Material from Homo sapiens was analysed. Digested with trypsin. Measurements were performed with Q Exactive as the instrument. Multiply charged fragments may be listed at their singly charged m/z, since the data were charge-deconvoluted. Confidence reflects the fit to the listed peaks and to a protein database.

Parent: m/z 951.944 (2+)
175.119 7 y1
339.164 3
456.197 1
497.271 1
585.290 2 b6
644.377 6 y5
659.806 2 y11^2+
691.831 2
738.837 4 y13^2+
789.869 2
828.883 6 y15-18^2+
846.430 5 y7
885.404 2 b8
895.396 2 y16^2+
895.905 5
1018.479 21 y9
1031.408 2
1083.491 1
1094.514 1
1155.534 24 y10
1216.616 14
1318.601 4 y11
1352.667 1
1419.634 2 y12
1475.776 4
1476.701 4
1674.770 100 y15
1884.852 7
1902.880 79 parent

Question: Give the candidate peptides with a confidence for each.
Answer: IDPTGTYHGDSDLQLDR [0.99]

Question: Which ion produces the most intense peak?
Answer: m/z 1674.770 is y15: the last 15 residues (PTGTYHGDSDLQLDR), charge 1+.

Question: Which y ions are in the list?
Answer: y1, y5, y7, y9, y10, y11, y12, y13, y15 and y16.